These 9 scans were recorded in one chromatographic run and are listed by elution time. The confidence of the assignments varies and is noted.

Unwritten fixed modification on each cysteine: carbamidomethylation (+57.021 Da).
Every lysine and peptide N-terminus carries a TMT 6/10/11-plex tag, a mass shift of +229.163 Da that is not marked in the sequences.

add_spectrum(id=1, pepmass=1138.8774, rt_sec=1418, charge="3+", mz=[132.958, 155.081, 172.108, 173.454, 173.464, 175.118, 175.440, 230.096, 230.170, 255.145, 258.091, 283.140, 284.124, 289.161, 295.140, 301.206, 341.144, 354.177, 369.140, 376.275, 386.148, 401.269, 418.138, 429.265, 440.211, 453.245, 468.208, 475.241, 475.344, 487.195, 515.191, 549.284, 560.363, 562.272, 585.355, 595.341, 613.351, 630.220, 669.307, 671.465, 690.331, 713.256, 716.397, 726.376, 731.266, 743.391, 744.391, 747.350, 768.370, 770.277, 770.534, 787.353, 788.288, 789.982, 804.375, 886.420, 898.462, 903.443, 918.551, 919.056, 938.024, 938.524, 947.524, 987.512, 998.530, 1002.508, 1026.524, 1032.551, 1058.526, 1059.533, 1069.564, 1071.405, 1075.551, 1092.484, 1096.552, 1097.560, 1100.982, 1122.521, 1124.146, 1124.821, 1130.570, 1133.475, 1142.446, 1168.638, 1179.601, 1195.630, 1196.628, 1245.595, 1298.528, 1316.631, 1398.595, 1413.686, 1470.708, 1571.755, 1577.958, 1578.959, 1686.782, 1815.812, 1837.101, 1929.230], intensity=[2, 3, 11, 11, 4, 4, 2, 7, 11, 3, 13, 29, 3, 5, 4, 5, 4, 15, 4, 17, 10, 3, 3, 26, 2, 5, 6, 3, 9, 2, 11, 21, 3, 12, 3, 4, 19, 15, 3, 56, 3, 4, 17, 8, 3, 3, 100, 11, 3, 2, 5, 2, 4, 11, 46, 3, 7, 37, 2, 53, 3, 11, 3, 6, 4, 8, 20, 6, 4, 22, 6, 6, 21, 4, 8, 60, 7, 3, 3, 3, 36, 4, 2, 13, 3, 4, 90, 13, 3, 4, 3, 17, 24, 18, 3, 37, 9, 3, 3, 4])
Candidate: AQPSMPGQAVP[+15.9949]CQEDTGPADAGVVGGQSWNR with an M+2 precursor
Estimated confidence: good, 90%
Not ruled out: none found
Monoisotopic mass: 3411.5775 Da | Bonds covered: 26 of 30 | Observed mass: 3413.610 Da (M+2 peak) | Order not fixed by the main ion series: P3-S4, P6-G7, P11-Q13
Peak assignments:
- PG internal, 155.081
- y1, 175.118
- cleaved tag, 230.170
- PGQ internal, 283.140
- PAD internal, 284.124
- y2, 289.161
- b1, 301.206
- GPAD internal, 341.144
- PGQA internal, 354.177
- a2, 401.269
- CQE internal, 418.138
- b2, 429.265
- PGQAV internal, 453.245
- y3, 475.241
- y4, 562.272
- a4, 585.355
- b4-H2O, 595.341
- b4, 613.351
- y5, 690.331
- a5, 716.397
- b5-H2O, 726.376
- b5, 744.391
- y6, 747.350
- y7-NH3, 787.353
- y7, 804.375
- y8-NH3, 886.420
- b7, 898.462
- y8, 903.443
- a8, 998.530
- y9, 1002.508
- b8, 1026.524
- y10, 1059.533
- a9, 1069.564
- b9, 1097.560
- y11, 1130.570
- a10, 1168.638
- b10-NH3, 1179.601
- b10, 1196.628
- y12, 1245.595
- y13, 1316.631
- y14, 1413.686
- y15, 1470.708
- y16, 1571.755
- y17, 1686.782
- y18, 1815.812

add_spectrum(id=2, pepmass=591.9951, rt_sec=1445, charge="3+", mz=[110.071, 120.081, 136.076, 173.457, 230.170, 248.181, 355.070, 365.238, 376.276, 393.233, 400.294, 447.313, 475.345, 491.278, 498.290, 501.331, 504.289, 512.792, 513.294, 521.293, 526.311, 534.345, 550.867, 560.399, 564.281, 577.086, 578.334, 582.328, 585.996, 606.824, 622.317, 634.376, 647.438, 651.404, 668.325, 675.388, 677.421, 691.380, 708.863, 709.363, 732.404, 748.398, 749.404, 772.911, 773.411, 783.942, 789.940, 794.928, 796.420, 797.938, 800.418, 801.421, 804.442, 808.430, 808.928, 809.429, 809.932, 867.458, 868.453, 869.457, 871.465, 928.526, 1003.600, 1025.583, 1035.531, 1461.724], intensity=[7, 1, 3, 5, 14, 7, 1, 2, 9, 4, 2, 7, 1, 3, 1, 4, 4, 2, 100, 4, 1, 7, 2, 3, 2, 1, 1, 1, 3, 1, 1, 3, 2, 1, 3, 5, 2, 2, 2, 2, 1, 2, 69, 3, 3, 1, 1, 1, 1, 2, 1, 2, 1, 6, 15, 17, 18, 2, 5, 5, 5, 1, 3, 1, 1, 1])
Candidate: unidentified
Observed mass: 1772.963 Da

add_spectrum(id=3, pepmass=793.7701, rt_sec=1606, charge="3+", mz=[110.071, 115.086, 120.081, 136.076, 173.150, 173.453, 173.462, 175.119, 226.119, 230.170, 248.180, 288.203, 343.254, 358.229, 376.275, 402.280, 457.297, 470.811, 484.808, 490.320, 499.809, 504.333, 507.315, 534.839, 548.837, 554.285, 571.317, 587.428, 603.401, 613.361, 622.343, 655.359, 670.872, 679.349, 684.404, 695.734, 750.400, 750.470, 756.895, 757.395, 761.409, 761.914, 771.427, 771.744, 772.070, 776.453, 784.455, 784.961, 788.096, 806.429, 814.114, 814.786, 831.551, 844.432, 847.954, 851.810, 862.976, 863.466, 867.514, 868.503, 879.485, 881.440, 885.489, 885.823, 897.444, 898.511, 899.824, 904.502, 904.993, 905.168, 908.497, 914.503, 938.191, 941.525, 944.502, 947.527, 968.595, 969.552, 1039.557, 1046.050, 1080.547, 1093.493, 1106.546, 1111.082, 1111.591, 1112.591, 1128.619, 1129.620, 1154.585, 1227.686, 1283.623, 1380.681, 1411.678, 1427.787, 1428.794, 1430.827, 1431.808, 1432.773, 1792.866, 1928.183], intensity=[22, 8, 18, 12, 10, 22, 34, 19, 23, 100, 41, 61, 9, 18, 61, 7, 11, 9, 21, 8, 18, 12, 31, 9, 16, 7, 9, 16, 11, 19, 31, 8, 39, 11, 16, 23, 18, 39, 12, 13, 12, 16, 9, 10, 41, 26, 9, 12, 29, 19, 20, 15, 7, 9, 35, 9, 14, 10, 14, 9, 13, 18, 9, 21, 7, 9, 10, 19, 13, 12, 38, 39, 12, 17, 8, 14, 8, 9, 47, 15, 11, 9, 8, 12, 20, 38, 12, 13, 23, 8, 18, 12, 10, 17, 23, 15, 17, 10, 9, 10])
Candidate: KPFHQEN[+0.9840]GDVIYAFVR
Estimated confidence: firm, 99%
Not ruled out: none found
Monoisotopic mass: 2378.2789 Da | Bonds covered: 11 of 15 | Observed mass: 2378.288 Da | Order not fixed by the main ion series: P2-F3, G8-D9, A13-V15
Peak assignments:
- Imm-H, 110.071
- Imm-F, 120.081
- Imm-Y, 136.076
- y1, 175.119
- cleaved tag, 230.170
- b4++, 484.808
- b5++, 548.837
- b1, 587.428
- b6++, 613.361
- y5, 655.359
- b7++, 670.872
- b9++, 756.895
- b9++ 13C, 757.395
- p-NH3+++, 788.096
- b10++, 806.429
- b3, 831.551
- b11++, 862.976
- y7, 867.514
- b12++, 944.502
- y9, 1039.557
- y10, 1154.585
- y11, 1283.623
- y12, 1411.678
- y15, 1792.866

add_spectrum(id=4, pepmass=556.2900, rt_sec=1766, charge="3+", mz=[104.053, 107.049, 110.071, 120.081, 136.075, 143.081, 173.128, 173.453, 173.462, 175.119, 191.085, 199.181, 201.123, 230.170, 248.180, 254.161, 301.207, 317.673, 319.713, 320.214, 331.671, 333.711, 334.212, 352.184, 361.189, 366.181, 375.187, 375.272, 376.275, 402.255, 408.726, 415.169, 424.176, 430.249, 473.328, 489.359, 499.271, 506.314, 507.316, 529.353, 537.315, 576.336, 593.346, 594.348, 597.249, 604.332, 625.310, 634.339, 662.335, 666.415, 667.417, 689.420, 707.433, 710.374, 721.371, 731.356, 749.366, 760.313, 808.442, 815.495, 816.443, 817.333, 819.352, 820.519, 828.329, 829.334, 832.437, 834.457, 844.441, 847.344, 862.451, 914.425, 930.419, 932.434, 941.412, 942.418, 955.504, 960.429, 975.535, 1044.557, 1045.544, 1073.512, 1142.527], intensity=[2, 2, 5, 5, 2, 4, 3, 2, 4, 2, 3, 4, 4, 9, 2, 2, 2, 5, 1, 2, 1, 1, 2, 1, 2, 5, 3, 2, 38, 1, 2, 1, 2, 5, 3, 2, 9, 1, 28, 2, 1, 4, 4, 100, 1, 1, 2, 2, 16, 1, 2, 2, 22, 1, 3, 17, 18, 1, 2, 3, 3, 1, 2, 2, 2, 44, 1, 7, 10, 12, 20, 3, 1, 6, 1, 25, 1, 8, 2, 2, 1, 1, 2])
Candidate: AES[+79.9663]YSLISMK
Estimated confidence: firm, 99%
Not ruled out: none found
Monoisotopic mass: 1665.8455 Da | Bonds covered: 9 of 9 | Observed mass: 1665.848 Da | Order not fixed by the main ion series: none
Peak assignments:
- Imm-M, 104.053
- Imm-Y, 136.075
- SL-CO internal, 173.128
- SL internal, 201.123
- cleaved tag, 230.170
- y2++, 254.161
- b1, 301.207
- y1, 376.275
- a2, 402.255
- b2, 430.249
- b3-H3PO4, 499.271
- y2, 507.316
- y3-H2O, 576.336
- y3, 594.348
- b3, 597.249
- b4-H3PO4, 662.335
- y4-H2O, 689.420
- y4, 707.433
- b5-H3PO4, 749.366
- b4, 760.313
- a5, 819.352
- y5, 820.519
- b5-H2O, 829.334
- b5, 847.344
- b6-H3PO4, 862.451
- a6, 932.434
- b6-H2O, 942.418
- b6, 960.429
- b7-H3PO4, 975.535
- b7, 1073.512
- b8-H2O, 1142.527

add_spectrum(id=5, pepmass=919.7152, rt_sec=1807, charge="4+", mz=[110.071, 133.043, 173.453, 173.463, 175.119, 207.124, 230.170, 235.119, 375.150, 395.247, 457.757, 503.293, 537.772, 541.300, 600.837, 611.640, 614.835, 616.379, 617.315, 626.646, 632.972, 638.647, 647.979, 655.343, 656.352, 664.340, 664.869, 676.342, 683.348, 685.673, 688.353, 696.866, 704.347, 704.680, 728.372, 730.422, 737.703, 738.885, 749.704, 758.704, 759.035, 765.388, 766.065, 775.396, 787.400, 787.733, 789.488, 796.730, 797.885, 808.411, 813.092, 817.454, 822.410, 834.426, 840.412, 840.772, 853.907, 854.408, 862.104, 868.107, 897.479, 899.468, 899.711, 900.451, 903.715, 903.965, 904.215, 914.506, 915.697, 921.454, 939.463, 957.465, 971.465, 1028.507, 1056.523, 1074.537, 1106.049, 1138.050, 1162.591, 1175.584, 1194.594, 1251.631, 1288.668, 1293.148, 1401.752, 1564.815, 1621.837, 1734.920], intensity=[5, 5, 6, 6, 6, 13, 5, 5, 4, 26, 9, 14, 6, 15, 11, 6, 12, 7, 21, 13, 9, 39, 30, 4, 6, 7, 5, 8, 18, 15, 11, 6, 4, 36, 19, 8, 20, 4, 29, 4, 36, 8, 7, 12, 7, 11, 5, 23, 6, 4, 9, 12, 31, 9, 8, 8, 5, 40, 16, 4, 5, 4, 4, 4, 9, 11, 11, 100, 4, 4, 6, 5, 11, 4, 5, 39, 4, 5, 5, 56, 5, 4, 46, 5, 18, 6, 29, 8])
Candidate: SKDYEFM[+15.9949]W[+31.9898]NPHLGYILTCPSNLGTGLR
Estimated confidence: good, 85%
Not ruled out: something unlisted, speculative, 15%
Monoisotopic mass: 3674.8267 Da | Bonds covered: 18 of 26 | Observed mass: 3674.832 Da | Order not fixed by the main ion series: S1-D3, Y4-E5, W8-N9, P10-H11, G23-L26
Peak assignments:
- Imm-H, 110.071
- Imm-C(cam), 133.043
- y1, 175.119
- PH-CO internal, 207.124
- cleaved tag, 230.170
- PH internal, 235.119
- b3++, 395.247
- y9++, 457.757
- y5, 503.293
- y10++, 537.772
- b5++, 541.300
- b6++, 614.835
- y6, 616.379
- b11+++, 647.979
- b12+++, 685.673
- b7++, 688.353
- b13+++, 704.680
- y7, 730.422
- b14+++, 759.035
- b3, 789.488
- b15+++, 796.730
- y8, 817.454
- b16+++, 834.426
- b9++, 854.408
- b17+++, 868.107
- y9-NH3, 897.479
- p-CH4SO++++, 903.715
- p-CH4SO++++ 13C, 903.965
- p-CH4SO++++ 13C2, 904.215
- y9, 914.506
- b18+++, 921.454
- b11++, 971.465
- b13++, 1056.523
- y10, 1074.537
- b14++, 1138.050
- y11, 1175.584
- b15++, 1194.594
- y12, 1288.668
- b17-NH3++, 1293.148
- y13, 1401.752
- y14, 1564.815
- y15, 1621.837
- y16, 1734.920

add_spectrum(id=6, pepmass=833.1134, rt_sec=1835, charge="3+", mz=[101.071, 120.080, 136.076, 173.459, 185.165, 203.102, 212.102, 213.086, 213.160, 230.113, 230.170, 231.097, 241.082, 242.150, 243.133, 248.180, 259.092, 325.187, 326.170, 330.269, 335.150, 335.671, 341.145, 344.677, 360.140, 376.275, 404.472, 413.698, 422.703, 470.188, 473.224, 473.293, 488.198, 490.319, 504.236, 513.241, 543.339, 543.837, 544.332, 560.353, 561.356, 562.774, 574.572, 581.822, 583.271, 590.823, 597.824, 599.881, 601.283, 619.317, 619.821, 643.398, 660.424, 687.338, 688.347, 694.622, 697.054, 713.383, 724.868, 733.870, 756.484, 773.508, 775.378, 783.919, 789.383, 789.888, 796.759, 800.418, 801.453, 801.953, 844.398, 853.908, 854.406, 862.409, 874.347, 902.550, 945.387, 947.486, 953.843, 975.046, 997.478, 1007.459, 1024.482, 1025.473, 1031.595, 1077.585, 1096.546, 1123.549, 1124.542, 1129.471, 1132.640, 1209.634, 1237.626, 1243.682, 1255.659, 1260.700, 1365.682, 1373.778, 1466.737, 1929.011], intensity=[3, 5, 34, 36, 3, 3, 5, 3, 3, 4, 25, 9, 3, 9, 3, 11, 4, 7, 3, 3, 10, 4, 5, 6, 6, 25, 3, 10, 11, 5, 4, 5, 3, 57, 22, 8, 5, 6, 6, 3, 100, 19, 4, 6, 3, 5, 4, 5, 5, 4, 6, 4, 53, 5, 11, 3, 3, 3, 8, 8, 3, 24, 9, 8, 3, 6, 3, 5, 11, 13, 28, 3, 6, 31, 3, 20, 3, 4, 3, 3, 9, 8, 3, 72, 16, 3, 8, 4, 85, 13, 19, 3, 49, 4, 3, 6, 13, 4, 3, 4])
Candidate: Q[+0.9840]GGSQSSYVLQTEELVANK
Estimated confidence: tentative, 55%
Not ruled out: QGGSQ[+0.9840]SSYVLQTEELVANK, tentative, 40%
The peaks do not settle the modification site.
Observed mass: 2496.318 Da
Peak assignments for the leading candidate:
- Imm-Q, 101.071
- Imm-Y, 136.076
- VL-CO internal, 185.165
- TE-CO internal, 203.102
- QT-H2O internal, 212.102
- TE-H2O internal, 213.086
- VL internal, 213.160
- QT internal, 230.113
- cleaved tag, 230.170
- TE internal, 231.097
- EE-H2O internal, 241.082
- LQ internal, 242.150
- EL internal, 243.133
- EE internal, 259.092
- TEE internal, 360.140
- y1, 376.275
- TEEL internal, 473.224
- y2-NH3, 473.293
- QTEE internal, 488.198
- y2, 490.319
- y3-NH3, 544.332
- y3, 561.356
- y4-NH3, 643.398
- y4, 660.424
- b5, 688.347
- y5-NH3, 756.484
- y5, 773.508
- b6, 775.378
- b7-H2O, 844.398
- b7, 862.409
- y6, 902.550
- a8, 997.478
- b8-H2O, 1007.459
- b8, 1025.473
- y7, 1031.595
- a9, 1096.546
- b9, 1124.542
- y8, 1132.640
- a10, 1209.634
- b10, 1237.626
- y9-NH3, 1243.682
- y9, 1260.700
- b11, 1365.682
- y10, 1373.778
- b12, 1466.737

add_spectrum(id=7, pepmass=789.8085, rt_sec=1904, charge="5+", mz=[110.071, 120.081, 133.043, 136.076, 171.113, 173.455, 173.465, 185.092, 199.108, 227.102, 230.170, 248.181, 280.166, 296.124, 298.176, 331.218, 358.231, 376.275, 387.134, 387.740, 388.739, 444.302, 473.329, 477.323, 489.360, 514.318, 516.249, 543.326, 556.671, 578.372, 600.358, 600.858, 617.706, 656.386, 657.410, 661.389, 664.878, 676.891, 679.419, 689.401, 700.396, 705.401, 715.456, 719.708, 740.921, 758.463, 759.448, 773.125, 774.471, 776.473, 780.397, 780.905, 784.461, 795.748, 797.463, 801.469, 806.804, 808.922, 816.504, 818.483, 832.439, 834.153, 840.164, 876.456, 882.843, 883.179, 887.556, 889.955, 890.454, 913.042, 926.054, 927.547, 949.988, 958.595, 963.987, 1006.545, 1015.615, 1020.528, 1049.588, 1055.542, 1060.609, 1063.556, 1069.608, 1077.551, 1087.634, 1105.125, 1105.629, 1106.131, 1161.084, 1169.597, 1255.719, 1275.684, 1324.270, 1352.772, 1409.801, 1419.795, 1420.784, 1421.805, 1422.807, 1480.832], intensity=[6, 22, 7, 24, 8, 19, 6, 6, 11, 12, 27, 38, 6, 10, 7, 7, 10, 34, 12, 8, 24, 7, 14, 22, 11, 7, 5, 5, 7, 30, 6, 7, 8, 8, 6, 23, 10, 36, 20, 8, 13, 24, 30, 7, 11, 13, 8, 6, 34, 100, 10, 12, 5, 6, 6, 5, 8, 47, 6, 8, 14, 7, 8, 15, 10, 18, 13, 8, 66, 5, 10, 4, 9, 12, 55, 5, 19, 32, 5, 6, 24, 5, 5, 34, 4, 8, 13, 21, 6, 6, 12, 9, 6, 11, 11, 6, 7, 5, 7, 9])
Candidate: TLPDKGEEACGYFLNPSLMSPECLPTTTK with an M+1 precursor
Estimated confidence: firm, 99%
Not ruled out: none found
Monoisotopic mass: 3943.0026 Da | Bonds covered: 19 of 28 | Observed mass: 3944.006 Da (M+1 peak) | Order not fixed by the main ion series: P3-D4, K5-E7, C10-G11, P16-S17, L18-S20, P21-E22, C23-L24
Peak assignments:
- Imm-F, 120.081
- Imm-C(cam), 133.043
- Imm-Y, 136.076
- PT-CO internal, 171.113
- PS internal, 185.092
- PT internal, 199.108
- PE internal, 227.102
- cleaved tag, 230.170
- PSL-H2O internal, 280.166
- PSL internal, 298.176
- b1, 331.218
- y1, 376.275
- PEC internal, 387.134
- y5++, 388.739
- b2, 444.302
- y2, 477.323
- PSLMS internal, 516.249
- y3, 578.372
- b7++, 600.358
- b7++ 13C, 600.858
- b4, 656.386
- b8++, 664.878
- y4, 679.419
- b9++, 700.396
- y5-H2O, 758.463
- y5-NH3, 759.448
- y5, 776.473
- b11++, 808.922
- b12++, 890.454
- b13++, 963.987
- b14++, 1020.528
- y7, 1049.588
- b15++, 1077.551
- b17-NH3++, 1161.084
- b17++, 1169.597
- y9, 1275.684

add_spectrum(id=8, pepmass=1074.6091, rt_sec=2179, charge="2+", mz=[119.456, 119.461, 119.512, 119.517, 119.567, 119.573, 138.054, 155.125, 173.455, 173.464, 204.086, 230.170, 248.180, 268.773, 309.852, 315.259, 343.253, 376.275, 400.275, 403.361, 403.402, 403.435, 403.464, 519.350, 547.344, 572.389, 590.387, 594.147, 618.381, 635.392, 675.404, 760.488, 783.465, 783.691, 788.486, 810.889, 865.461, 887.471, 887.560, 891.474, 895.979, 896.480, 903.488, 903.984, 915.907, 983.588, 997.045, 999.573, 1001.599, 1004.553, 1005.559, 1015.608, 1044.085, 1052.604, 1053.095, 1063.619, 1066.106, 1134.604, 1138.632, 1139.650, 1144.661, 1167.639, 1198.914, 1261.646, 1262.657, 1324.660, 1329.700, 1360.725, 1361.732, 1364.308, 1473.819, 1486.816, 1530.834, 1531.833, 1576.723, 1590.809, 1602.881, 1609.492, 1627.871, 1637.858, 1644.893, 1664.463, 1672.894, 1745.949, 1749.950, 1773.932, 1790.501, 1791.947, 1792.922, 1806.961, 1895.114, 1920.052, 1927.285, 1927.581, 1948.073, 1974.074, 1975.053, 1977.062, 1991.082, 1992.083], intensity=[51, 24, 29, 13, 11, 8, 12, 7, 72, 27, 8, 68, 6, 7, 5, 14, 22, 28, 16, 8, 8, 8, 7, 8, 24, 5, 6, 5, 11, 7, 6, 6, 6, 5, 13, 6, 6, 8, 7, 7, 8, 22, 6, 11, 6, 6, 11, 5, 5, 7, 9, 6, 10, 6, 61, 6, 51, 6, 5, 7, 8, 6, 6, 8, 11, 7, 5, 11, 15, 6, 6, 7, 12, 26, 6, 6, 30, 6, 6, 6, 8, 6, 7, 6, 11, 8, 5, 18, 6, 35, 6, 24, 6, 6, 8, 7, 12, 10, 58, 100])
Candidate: unassigned
Observed mass: 2147.204 Da

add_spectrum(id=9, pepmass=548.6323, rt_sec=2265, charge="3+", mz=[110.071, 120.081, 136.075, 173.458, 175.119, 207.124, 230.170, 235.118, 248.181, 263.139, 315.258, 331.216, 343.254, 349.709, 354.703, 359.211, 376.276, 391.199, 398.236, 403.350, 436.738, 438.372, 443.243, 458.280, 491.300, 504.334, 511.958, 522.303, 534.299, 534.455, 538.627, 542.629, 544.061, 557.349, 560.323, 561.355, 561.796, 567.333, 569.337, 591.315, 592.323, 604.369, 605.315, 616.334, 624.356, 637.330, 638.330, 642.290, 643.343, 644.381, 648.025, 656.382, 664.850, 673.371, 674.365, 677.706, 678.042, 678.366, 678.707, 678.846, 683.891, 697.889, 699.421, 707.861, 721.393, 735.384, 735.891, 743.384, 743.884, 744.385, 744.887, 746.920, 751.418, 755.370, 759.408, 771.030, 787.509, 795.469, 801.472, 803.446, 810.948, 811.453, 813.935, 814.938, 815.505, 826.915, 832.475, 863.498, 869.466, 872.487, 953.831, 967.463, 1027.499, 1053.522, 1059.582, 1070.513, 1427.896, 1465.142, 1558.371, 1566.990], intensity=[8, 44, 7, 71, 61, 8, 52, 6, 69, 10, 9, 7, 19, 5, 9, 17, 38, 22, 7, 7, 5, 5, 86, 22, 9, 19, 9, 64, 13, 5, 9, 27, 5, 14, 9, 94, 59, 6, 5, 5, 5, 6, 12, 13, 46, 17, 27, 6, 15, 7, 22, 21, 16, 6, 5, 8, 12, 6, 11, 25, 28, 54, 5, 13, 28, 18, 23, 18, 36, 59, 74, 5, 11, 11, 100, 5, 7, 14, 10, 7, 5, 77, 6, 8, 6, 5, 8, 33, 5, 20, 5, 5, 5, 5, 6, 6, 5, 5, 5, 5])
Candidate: EVVSDLIDSFLR with a sodium ion in place of a proton (+21.982 Da); the site is not settled
Estimated confidence: good, 90%
Not ruled out: none found
Observed mass: 1642.875 Da
Peak assignments:
- Imm-F, 120.081
- y1, 175.119
- cleaved tag, 230.170
- a1, 331.216
- b1, 359.211
- y7++, 443.243
- b2, 458.280
- y4, 522.303
- p-H2O+++, 542.629
- b3, 557.349
- y5-NH3, 642.290
- y11++, 643.343
- b4, 644.381
- y6-NH3, 755.370
- b5, 759.408
- b6, 872.487
- y9-NH3, 1070.513

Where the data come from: Sample: Homo sapiens. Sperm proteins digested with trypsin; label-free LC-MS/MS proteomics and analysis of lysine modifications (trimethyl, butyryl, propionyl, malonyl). Recorded for this sample: material: sperm from semen; clinical group: normal. Protein cleavage by trypsin. Fragmentation by HCD; spectra measured on Orbitrap Fusion.